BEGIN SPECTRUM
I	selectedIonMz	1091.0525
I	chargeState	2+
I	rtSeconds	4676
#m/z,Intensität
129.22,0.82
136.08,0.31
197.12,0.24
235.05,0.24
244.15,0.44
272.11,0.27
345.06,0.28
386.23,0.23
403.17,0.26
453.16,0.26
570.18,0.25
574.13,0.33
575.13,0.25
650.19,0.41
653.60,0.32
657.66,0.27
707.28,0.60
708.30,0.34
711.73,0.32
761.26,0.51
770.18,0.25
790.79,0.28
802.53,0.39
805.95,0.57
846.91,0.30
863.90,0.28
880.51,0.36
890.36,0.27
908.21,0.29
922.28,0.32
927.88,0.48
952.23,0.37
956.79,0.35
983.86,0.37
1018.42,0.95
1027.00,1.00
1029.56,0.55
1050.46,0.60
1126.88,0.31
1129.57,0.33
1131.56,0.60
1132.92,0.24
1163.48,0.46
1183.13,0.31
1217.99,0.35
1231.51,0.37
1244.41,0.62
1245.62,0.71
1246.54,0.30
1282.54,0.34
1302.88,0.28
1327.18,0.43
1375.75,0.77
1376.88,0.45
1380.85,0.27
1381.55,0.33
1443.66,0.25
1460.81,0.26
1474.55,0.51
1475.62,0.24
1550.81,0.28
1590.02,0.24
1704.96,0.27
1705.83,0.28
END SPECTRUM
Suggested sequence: KSFNDDVMLIEKFVENPR, confident, 98%
Chemical formula: C97H153N25O30S | Calculated monoisotopic mass: 2180.0936 Da | Intensity explained: 41% | Bonds covered: 12 of 17 | Measured neutral mass: 2180.090 Da | Residues the ladder does not order: F3-N4, E11-K12, F13-E15, P17-R18
Fragment assignments: 1027.00 y17++, 1018.42 y8, 1375.75 y11, 1244.41 y10, 707.28 b6, 1050.46 b9, 1131.56 y9, 761.26 y6, 1474.55 y12, 1163.48 b10, 1376.88 y11 M+1, 983.86 y16++, 708.30 b6 M+1, 574.13 b5-H2O, 345.06 b3-H2O, 1550.81 b13-NH3, 1705.83 y14 M+1, 272.11 y2, 1704.96 y14, 1590.02 y13, 1475.62 y12 M+1, 386.23 y3

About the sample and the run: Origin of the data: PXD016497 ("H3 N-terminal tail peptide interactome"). Taxonomy: Xenopus laevis. Conditions of this sample: material: egg extract; extract: biotinylated H3.3 N-terminal tail peptide pull-down, streptavidin beads. Protease for the digest: trypsin. Fragmentation by HCD; spectra measured on Orbitrap Fusion. Fragment masses are of low resolution, good to about 0.5 m/z.